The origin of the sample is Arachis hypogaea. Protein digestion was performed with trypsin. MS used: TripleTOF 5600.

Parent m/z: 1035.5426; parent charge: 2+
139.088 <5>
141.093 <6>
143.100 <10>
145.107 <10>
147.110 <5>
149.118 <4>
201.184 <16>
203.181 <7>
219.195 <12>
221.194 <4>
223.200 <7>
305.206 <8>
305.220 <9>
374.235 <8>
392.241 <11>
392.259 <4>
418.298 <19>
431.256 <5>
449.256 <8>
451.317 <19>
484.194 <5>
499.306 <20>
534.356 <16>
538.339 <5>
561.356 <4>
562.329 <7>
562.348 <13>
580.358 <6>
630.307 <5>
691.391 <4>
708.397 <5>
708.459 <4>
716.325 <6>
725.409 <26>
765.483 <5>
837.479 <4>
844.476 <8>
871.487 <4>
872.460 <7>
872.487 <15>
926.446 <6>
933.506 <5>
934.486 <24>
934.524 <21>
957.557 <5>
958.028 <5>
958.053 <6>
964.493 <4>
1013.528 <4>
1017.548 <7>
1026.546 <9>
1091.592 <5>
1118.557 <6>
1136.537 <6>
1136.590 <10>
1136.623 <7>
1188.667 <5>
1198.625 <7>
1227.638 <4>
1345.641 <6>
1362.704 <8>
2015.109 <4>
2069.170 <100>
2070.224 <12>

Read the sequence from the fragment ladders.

The uncharged mass of the precursor at m/z 1035.5426 (2+) is 2069.071 Da.

Here is the y series, read from the C-terminus and starting from water plus a proton (19.018):
y1 451.317: +432.299 = K(+304.21)
y2 580.358: +129.041 = E
y3 708.397: +128.039 = Q
Final y -> MH+: 1361.68 = a gap of unknown composition

For the b series, read from the N-terminus and start from a proton (1.007):
b1 392.241: +391.234 = S with the terminal +304.21
b2 449.256: +57.015 = G
b3 562.348: +113.092 = L/I
b4 725.409: +163.061 = Y
b5 872.487: +147.078 = F
b7 1136.590: +264.103 = a gap that may be T + Y (this step gives no order)
b9 1362.704: +226.114 = a gap that may be E + P (this step gives no order)
From the last b ion to the whole peptide (MH+ - H2O): 689.36 = a gap of unknown composition

Together the steps give [iTRAQ8plex]-SGLYF<264.103><226.114>QEK[iTRAQ8plex], with each open stretch written as its mass. L is written for L/I.

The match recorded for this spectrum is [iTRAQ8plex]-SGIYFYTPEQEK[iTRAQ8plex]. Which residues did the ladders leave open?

264.103 Da is YT, whose residues add up to 264.111.
226.114 Da is PE, whose residues add up to 226.095.
Its calculated mass is 2069.093 Da, and the precursor gives 2069.071.

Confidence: 0.99
Marked peaks: 451.32 y1, 580.36 y2, 708.40 y3, 837.48 y4, 934.52 y5, 1198.63 y7, 1345.64 y8, 392.24 b1, 449.26 b2, 562.35 b3, 725.41 b4, 872.49 b5, 1136.59 b7, 1362.70 b9, 691.39 y3-NH3, 431.26 b2-H2O, 1017.55 b6-H2O, 1118.56 b7-H2O, 534.36 a3, 844.48 a5, 1026.55 parent-H2O²⁺, 305.21 intact tag